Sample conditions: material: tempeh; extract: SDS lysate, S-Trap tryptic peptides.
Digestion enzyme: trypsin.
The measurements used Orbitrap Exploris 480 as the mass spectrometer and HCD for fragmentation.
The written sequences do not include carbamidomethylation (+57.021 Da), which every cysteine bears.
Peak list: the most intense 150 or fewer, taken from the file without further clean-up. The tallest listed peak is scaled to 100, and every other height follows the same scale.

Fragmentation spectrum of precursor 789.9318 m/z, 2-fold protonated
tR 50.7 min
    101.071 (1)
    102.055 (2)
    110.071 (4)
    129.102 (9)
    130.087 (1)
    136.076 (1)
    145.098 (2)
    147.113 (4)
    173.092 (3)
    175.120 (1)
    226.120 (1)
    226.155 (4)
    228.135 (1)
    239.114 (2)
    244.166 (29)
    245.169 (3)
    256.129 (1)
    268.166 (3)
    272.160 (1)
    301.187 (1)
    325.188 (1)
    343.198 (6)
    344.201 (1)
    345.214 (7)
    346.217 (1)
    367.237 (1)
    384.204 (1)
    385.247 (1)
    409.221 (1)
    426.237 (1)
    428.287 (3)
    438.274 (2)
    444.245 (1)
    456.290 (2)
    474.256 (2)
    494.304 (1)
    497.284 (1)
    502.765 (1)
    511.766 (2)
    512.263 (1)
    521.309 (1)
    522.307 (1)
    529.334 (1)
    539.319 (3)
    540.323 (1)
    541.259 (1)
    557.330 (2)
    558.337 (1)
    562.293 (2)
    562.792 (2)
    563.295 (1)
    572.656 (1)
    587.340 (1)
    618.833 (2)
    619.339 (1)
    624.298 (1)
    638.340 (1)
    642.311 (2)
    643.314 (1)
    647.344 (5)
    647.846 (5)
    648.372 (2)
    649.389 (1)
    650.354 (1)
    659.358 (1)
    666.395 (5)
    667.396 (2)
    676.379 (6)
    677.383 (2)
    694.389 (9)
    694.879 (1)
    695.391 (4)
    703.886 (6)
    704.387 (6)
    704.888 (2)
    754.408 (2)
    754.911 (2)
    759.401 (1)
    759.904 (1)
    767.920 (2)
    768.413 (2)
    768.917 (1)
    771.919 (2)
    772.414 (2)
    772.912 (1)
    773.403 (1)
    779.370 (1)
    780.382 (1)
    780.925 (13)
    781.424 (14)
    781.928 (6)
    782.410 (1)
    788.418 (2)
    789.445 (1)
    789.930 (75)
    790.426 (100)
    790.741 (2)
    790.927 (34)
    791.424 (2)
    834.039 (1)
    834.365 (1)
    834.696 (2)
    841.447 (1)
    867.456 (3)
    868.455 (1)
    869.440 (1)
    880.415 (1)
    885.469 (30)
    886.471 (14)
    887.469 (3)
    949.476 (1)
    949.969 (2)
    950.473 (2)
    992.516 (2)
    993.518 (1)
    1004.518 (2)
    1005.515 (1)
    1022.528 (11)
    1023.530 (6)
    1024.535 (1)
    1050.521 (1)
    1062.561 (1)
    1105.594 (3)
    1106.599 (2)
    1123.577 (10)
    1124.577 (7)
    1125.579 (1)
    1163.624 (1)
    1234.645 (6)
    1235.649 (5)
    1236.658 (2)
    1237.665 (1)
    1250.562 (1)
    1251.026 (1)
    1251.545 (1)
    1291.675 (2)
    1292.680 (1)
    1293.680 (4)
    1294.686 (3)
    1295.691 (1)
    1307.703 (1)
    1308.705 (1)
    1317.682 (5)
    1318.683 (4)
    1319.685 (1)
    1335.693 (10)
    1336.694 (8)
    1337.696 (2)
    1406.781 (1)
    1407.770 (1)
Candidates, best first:
* ATLGLTHPSNIETPK (confidence 99%)
Theoretical neutral mass: 1577.8413 Da | Mass error: +4.9 ppm | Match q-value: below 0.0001 | Measured neutral mass: 1577.849 Da
Peaks accounted for: 102.055 (immonium E); 110.071 (immonium H); 129.102 (y_1-18); 130.087 (y_1-17); 145.098 (a_2); 147.113 (y_1); 173.092 (b_2); 226.155 (y_2-18); 228.135 (internal-NI); 239.114 (internal-TH); 244.166 (y_2); 245.169 (y_2+i); 268.166 (b_3-18); 272.160 (internal-TLG); 325.188 (b_4-18); 343.198 (b_4); 344.201 (b_4+i); 345.214 (y_3); 346.217 (y_3+i); 385.247 (internal-TLGL); 409.221 (internal-GLTH); 438.274 (b_5-18); 474.256 (y_4); 502.765 (y_9-18^2); 511.766 (y_9^2); 529.334 (a_6); 539.319 (b_6-18); 540.323 (b_6-18+i); 541.259 (internal-PSNIE); 557.330 (b_6); 558.337 (b_6+i); 562.293 (y_10^2); 562.792 (y_10^2+i); 563.295 (y_10^2+2i); 587.340 (y_5); 618.833 (y_11^2); 619.339 (y_11^2+i); 638.340 (y_12-18^2); 642.311 (internal-PSNIET); 643.314 (internal-PSNIET+i); 647.344 (y_12^2); 647.846 (y_12^2+i); 666.395 (a_7); 667.396 (a_7+i); 676.379 (b_7-18); 677.383 (b_7-18+i); 694.389 (b_7); 694.879 (y_13-18^2); 695.391 (b_7+i); 703.886 (y_13^2); 704.387 (y_13^2+i); 704.888 (y_13^2+2i); 754.408 (y_14^2); 754.911 (y_14^2+i); 780.925 (p-18^2); 781.424 (p-18^2+i); 781.928 (p-18^2+2i); 789.930 (p^2); 790.426 (p^2+i); 790.927 (p^2+2i); 791.424 (p^2+3i); 867.456 (y_8-18); 868.455 (y_8-18+i); 885.469 (y_8); 886.471 (y_8+i); 887.469 (y_8+2i); 992.516 (b_10); 993.518 (b_10+i); 1004.518 (y_9-18); 1005.515 (y_9-18+i); 1022.528 (y_9); 1023.530 (y_9+i); 1024.535 (y_9+2i); 1105.594 (b_11); 1106.599 (b_11+i); 1123.577 (y_10); 1124.577 (y_10+i); 1125.579 (y_10+2i); 1234.645 (b_12); 1235.649 (b_12+i); 1236.658 (b_12+2i); 1237.665 (b_12+3i); 1293.680 (y_12); 1294.686 (y_12+i); 1295.691 (y_12+2i); 1307.703 (a_13); 1308.705 (a_13+i); 1317.682 (b_13-18); 1318.683 (b_13-18+i); 1319.685 (b_13-18+2i); 1335.693 (b_13); 1336.694 (b_13+i); 1337.696 (b_13+2i)